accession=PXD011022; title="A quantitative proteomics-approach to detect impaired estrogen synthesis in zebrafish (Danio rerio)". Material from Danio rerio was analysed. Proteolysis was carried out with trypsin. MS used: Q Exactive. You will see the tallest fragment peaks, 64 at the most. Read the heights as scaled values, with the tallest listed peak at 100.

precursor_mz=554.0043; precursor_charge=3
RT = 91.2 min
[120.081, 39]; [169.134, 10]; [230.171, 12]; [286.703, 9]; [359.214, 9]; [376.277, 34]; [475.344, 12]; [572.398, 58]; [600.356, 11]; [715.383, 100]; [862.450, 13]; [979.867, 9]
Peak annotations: 376.277 y1 +K[TMT6plex]; 475.344 y2 +V; 572.398 y3 +P; 286.703 y3++; 359.214 b1 +[TMT6plex]-E; 600.356 b4 +IGA; 715.383 b5 +D; 862.450 b6 +F; 120.081 imm. F; 230.171 cleaved tag
First choice: [TMT6plex]-EIGADFLLPVK[TMT6plex]
Conf.: 99%
Modified residues: a TMT 6/10/11-plex tag on the N-terminus and a TMT 6/10/11-plex tag on K11; Calculated mass: 1659.0013 Da; Matched intensity: 94%; Backbone bonds with an ion: 7 of 10; Protein match: Sorbitol dehydrogenase (sord, F1Q713); Protein's organism: Danio rerio; Order not shown by the fragments: I2-A4